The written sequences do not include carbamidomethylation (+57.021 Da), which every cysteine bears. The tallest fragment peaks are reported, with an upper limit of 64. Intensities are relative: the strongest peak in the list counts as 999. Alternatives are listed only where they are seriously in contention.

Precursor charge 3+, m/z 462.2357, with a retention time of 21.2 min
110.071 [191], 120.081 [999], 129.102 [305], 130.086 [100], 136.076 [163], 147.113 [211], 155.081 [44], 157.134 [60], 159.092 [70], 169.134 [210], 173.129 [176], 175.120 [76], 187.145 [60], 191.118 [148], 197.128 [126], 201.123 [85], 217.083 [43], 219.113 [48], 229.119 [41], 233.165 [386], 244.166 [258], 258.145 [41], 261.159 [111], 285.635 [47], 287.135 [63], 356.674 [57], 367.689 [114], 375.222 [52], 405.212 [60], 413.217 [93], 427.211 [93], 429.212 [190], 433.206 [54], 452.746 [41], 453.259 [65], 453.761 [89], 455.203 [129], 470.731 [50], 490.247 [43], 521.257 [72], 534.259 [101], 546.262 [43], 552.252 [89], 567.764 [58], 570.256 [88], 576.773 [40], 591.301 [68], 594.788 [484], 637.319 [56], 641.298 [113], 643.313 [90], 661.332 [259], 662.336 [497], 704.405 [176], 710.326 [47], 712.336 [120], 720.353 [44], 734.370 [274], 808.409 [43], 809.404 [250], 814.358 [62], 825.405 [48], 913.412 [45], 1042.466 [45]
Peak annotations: immonium F (120.081), y10²⁺ (594.788), y1-H2O (129.102), y6 (734.370), y1 (147.113), a2 (169.134), immonium H (110.071), y11³⁺ (429.212), immonium Y (136.076), int(PGYH) (455.203), b2 (197.128), y6²⁺ (367.689), y1-NH3 (130.086), y7-H2O²⁺ (427.211), y11²⁺ (643.313), int(PPGYH) (552.252), y5 (637.319), y3 (375.222), y9²⁺ (546.262), y4 (490.247), y2-H2O (258.145)
Suggested sequence: VPPGYHPFDVEK
Confidence: very strong
Elemental formula: C66H93N15O18
Theoretical neutral mass: 1383.6823 Da
Mass error: +2.1 ppm
Intensity explained: 48%
Cleavages seen: 8 of 11
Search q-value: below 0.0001
Observed mass: 1383.685 Da
Residues the ladder does not order: G4-H6, V10-E11
Probably mixed in: KFEEFQTDLAAHEER/4 at m/z 463.22, with y1 (175.120), b3 (405.212), y3 (433.206), b4 (534.259), y5 (641.298), y6 (712.336)

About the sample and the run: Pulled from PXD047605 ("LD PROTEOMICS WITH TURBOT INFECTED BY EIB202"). The sample comes from Scophthalmus maximus. The sample: material: liver lipid droplets; time: 48 hours post-injection; treatment: PBS injection (control). Peptides were produced with trypsin as the protease. These are HCD spectra acquired on Q Exactive HF.